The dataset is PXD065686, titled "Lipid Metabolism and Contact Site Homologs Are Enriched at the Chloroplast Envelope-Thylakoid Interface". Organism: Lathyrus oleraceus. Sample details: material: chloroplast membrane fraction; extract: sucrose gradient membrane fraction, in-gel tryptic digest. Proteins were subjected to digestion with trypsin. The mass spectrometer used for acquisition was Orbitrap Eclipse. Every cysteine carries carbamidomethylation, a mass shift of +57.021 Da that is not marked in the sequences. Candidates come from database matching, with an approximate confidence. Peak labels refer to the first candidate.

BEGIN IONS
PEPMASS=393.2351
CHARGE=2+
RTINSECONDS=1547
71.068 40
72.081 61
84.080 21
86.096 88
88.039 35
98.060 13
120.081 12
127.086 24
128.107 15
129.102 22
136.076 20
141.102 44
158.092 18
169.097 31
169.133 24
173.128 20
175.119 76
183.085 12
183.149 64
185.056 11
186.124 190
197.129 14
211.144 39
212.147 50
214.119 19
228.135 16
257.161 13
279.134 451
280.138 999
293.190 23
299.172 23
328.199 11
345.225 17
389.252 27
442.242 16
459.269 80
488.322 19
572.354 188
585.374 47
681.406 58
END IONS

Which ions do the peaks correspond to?
175.119  y1 +R
345.225  y3 +AV
459.269  y4 +N
572.354  y5 +L
214.119  b2 +NV
158.092  y1-NH3
257.161  y2-NH3
328.199  y3-NH3
442.242  y4-NH3
186.124  a2
299.172  internal LNA
72.081  Imm-V
86.096  Imm-L/I

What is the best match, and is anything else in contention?
NVLNAVR (98%)

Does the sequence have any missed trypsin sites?
The peptide contains none.

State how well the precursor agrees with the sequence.
By calculation the m/z is 393.2350, which means an error of +0.1 ppm.

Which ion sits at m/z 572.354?
The signal at m/z 572.354 is annotated y5: the last 5 residues (LNAVR), charge 1+.